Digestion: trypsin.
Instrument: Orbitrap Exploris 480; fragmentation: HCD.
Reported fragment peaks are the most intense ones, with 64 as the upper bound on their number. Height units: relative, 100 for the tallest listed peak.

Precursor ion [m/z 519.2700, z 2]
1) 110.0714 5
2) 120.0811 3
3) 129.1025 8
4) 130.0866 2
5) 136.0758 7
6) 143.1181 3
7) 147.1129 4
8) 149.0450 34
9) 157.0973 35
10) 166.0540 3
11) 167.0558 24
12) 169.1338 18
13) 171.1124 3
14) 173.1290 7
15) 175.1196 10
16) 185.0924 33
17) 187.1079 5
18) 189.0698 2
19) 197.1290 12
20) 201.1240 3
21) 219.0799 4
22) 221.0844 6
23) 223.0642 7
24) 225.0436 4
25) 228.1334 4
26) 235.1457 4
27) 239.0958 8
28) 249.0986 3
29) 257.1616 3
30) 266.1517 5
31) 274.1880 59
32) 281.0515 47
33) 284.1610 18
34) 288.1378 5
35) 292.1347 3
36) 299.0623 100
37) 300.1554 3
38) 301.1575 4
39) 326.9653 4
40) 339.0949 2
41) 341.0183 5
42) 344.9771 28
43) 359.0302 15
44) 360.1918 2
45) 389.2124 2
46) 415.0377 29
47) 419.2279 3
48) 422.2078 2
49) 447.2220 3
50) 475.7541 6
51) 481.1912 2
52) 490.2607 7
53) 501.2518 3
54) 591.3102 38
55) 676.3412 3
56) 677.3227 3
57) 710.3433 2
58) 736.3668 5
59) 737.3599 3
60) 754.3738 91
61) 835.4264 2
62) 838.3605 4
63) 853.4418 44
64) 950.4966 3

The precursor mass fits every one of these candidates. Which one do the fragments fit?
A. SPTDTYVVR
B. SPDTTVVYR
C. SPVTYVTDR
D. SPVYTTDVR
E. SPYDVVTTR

D, that is, SPVYTTDVR. For the b and y ions, the match counts are 6 for A, 5 for B, 8 for C, 12 for D and 5 for E.

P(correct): 99%
Explained peaks: 136.0758 imm(Y), 157.0973 a2, 169.1338 int(PV-CO), 175.1196 y1, 185.0924 b2, 197.1290 int(PV), 257.1616 y2-NH3, 266.1517 b3-H2O, 274.1880 y2, 284.1610 b3, 360.1918 int(PVY), 389.2124 y3, 419.2279 a4, 447.2220 b4, 475.7541 y8++, 481.1912 int(YTTD), 490.2607 y4, 591.3102 y5, 736.3668 y6-H2O, 754.3738 y6, 835.4264 y7-H2O, 853.4418 y7, 950.4966 y8